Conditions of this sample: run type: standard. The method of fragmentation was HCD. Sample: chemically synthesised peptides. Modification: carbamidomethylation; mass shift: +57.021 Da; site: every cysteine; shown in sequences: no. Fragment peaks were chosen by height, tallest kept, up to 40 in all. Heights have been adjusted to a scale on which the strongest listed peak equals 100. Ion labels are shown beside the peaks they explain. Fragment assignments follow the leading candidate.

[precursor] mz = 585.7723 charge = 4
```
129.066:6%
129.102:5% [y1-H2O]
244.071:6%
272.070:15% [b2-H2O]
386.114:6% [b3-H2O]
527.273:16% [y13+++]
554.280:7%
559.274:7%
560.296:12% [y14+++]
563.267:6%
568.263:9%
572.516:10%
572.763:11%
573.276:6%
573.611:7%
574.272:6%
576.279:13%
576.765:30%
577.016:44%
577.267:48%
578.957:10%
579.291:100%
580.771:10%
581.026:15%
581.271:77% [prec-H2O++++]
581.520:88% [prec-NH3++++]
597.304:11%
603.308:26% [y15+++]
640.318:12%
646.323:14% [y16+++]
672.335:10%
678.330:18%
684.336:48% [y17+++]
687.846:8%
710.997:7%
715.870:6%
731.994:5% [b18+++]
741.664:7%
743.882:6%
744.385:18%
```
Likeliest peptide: ECNEEVSLEKYNHHISSHK
Confidence in the match: very likely, 90%
Not ruled out: nothing close
Mods: only the fixed ones
Theoretical neutral mass: 2339.0601 Da
Explained intensity: 41%
Cleavages seen: 6 of 18
Residues the ladder does not order: E1-C2, S7-H18